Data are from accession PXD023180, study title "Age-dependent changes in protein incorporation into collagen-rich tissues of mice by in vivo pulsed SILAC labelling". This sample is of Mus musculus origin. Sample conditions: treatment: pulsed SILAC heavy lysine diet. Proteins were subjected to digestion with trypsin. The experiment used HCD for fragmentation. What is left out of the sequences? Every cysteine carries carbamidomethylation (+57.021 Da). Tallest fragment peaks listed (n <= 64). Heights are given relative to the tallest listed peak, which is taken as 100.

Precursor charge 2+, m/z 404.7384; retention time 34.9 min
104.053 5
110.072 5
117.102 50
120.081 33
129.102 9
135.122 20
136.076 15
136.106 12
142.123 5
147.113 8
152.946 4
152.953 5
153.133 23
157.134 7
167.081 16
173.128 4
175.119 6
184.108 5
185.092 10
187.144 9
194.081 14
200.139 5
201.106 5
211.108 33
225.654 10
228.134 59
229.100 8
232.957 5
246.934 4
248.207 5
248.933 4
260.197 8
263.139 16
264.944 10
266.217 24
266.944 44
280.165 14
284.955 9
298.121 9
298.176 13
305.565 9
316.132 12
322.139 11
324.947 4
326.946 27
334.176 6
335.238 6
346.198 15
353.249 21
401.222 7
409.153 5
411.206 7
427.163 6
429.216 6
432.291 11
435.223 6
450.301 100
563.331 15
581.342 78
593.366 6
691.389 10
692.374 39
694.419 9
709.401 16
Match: VQMPSLK[Label:13C(6)] (prob. 99%)
PTMs: a heavy SILAC label on K7
Chemical formula: C29[13C]6H63N9O10S
Calculated mass: 807.4620 Da
Matched intensity: 61%
Species: Mus musculus
Precursor neutral mass: 807.462 Da
Peaks accounted for:
- y4, 450.30
- y5, 581.34
- b2, 228.13
- y6-NH3, 692.37
- b2-NH3, 211.11
- y2, 266.22
- y1, 153.13
- y3, 353.25
- y1-H2O, 135.12
- y6, 709.40
- internal-PS-H2O, 167.08
- y6-H2O++, 346.20
- y5-H2O, 563.33
- internal-PSL-H2O, 280.17
- internal-PSL, 298.18
- internal-MPS, 316.13
- y1-NH3, 136.11
- y4-H2O, 432.29
- y4++, 225.65
- internal-PS, 185.09
- y6-H2O, 691.39
- internal-MPS-H2O, 298.12
- internal-MP, 229.10
- y3-H2O, 335.24
- internal-MPSL, 429.22
- a2, 200.14
- imm M, 104.05
- y2-H2O, 248.21
- internal-MP-CO, 201.11